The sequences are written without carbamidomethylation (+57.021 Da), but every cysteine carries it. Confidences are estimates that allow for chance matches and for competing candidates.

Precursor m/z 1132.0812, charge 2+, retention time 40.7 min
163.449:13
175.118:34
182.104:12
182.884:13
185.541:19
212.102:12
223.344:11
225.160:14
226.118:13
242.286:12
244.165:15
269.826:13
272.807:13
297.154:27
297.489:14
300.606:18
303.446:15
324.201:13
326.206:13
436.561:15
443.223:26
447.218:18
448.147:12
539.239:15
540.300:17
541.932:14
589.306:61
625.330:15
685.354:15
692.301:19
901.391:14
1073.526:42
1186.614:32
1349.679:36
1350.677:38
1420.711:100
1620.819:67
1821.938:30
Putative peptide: ANKETVSIAYLGNVVDVWER [very likely, 90%]
Precursor mass error: -7.3 ppm; Bonds covered: 8 of 19; Taxon: Flavobacterium johnsoniae; Order taken from the database: A1-E4, T5-V6, S7-I8, G12-D16, V17-E19
Ion assignments:
175.118	y1
297.154	b3-NH3
443.223	b4
589.306	y4
625.330	b6-H2O
1073.526	y9
1186.614	y10
1349.679	y11
1350.677	y11 M+1
1420.711	y12
1620.819	y14

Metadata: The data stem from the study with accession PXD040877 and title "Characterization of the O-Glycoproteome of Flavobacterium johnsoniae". The sample material stems from Flavobacterium johnsoniae UW101. Recorded for this sample: strain: UW101; material: soluble fraction; extract: SDS-PAGE gel bands, trypsin digest. The protease used was trypsin. Tandem mass spectra were obtained on Orbitrap Fusion Lumos.